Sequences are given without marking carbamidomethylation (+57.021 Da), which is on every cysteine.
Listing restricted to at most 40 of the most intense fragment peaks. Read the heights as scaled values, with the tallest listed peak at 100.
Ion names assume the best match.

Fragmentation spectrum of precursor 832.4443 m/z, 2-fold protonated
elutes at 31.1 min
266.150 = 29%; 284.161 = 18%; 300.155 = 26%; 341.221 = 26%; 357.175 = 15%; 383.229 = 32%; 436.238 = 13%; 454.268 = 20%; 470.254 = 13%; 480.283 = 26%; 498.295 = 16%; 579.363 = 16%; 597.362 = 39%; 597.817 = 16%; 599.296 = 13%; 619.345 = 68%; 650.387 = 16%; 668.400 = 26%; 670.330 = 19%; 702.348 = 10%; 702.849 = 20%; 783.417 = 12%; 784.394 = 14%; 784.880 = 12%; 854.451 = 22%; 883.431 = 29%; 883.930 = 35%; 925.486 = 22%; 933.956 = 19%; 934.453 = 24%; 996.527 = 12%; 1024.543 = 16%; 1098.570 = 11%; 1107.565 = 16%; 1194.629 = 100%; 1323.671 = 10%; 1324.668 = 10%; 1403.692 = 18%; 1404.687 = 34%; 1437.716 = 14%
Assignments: y5 (599.296), y6 +A (670.330), y7 +L (783.417), y8 +A (854.451), y9 +A (925.486), y10 +A (996.527), y12 +PT (1194.629), y12++ (597.817), y13 +E (1323.671), y14 +N (1437.716), b3 +ILN (341.221), int. LNE (357.175), y13 isotope (1324.668)
Candidate: ILNEPTAAALAYGFGR, probability 70% / IINEPTAAALAYGFGR, probability 30%
The I/L forms fit the peaks equally well.

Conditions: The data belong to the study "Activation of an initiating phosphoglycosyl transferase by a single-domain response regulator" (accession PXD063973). Sample source (organism): Myxococcus xanthus DK 1622. The sample: strain: DK1622 background; material: cells. Proteins were digested with trypsin. Note that the data were acquired on Orbitrap Exploris 480 with HCD fragmentation.